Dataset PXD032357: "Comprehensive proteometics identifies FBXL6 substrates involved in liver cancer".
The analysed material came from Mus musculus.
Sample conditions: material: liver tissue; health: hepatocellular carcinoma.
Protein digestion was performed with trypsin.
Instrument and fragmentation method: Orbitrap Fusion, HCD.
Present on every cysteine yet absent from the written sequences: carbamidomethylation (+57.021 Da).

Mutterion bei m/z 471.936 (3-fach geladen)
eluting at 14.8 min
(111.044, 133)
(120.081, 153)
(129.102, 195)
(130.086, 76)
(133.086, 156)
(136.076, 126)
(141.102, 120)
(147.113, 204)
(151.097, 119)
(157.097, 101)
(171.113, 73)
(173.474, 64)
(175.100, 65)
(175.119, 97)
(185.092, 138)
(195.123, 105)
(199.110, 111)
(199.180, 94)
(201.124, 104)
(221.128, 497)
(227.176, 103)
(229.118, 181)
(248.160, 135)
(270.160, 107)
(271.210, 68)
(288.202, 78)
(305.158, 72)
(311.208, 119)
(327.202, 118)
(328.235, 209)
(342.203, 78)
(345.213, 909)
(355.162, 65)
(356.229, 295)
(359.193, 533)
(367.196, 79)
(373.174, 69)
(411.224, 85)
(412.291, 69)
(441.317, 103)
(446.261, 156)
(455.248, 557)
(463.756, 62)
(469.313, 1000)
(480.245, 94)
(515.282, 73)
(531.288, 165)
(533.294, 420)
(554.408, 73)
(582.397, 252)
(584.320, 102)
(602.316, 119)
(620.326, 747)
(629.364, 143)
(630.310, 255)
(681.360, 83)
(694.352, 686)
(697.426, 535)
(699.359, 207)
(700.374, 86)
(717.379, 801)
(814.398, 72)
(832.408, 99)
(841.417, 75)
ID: K[+114.0429]LLLDPSSTPTK
Reliability: 0.99
Not ruled out: none
Molecular formula: C62H108N16O21; Intensity explained: 62%; Protein match: Ragulator complex protein LAMTOR1 (Lamtor1, Q9CQ22); Location: 20-31; Neutral mass: 1412.786 Da
Ions assigned: b3 at 469.31, y3 at 345.21, y7 at 717.38, y6 at 620.33, b5 at 697.43, y7++ at 359.19, y5 at 533.29, b2 at 356.23, b4 at 582.40, a2 at 328.24, y1 at 147.11, y1-H2O at 129.10, internal-LD at 229.12, y4 at 446.26, internal-PS at 185.09, y2 at 248.16, y6-H2O at 602.32, y3-H2O at 327.20, internal-TP at 199.11, internal-LD-CO at 201.12, a3 at 441.32, internal-LL at 227.18, internal-PS-CO at 157.10, y8 at 832.41, internal-LL-CO at 199.18, internal-LLD at 342.20, y1-NH3 at 130.09, internal-TP-CO at 171.11, y5-H2O at 515.28, y8-H2O at 814.40, internal-PSST at 373.17